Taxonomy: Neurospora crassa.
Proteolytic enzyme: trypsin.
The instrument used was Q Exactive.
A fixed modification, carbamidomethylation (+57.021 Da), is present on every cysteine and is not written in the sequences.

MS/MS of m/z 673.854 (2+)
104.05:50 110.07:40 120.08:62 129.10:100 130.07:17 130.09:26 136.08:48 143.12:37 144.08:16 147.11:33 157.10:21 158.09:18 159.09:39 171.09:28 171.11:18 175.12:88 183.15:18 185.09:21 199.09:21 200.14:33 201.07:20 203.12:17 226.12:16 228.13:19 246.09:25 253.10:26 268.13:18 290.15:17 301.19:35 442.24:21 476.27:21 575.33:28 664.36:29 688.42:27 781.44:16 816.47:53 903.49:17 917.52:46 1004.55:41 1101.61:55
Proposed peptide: MNPSTGALVMLGR
Conf.: probable, 90%
Modifications: none
Elemental formula: C56H99N17O17S2
Backbone bonds with an ion: 8 of 12
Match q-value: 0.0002
Protein match: Acetoacetyl-CoA synthase (NCU00446, Q7RXZ8)
Protein's organism: Neurospora crassa
Peak assignments: y1 +R = 175.12, y4 +MLG = 476.27, y5 +V = 575.33, y6 +L = 688.42, y8 +GA = 816.47, y9 +T = 917.52, y10 +S = 1004.55, y11 +P = 1101.61, b2 +MN = 246.09, y1-NH3 = 158.09, immonium M = 104.05